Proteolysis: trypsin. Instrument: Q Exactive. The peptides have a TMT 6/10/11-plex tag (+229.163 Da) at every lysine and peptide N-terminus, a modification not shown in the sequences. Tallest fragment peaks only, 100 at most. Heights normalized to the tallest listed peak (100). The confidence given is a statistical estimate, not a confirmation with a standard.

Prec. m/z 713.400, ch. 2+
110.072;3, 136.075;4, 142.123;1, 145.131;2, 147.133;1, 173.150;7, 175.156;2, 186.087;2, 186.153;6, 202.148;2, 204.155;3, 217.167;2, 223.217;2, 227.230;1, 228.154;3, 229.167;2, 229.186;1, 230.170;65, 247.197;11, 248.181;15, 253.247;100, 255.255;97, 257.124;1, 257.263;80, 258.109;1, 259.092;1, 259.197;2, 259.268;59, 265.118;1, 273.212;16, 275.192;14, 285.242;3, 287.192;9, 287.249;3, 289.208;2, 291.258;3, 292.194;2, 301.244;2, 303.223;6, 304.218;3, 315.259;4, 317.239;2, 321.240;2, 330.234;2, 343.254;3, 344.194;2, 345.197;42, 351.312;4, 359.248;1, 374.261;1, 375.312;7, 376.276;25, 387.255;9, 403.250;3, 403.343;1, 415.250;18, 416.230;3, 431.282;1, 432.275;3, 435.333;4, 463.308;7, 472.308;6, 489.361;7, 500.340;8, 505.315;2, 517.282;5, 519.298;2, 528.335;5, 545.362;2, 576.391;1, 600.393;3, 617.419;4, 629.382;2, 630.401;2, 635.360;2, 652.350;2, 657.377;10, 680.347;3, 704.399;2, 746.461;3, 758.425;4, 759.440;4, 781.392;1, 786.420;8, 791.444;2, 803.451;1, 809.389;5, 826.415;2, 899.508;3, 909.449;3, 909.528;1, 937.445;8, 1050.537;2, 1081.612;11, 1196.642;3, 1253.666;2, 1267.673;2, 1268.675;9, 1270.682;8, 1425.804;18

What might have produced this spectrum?
* N(+0.98)ATYEQIK	99%

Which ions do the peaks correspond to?
136.075 immonium Y; 230.170 whole tag; 345.197 b1; 359.248 y1-17; 376.276 y1; 416.230 b2; 489.361 y2; 517.282 b3; 600.393 y3-17; 617.419 y3; 652.350 a4; 680.347 b4; 704.399 precursor-18^2; 746.461 y4; 781.392 a5; 809.389 b5; 909.449 a6; 909.528 y5; 937.445 b6; 1050.537 b7; 1081.612 y7; 1425.804 precursor

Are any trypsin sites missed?
It has none.

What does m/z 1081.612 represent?
Peak m/z 1081.612 -> y7: the last 7 residues (ATYEQIK), charge 1+.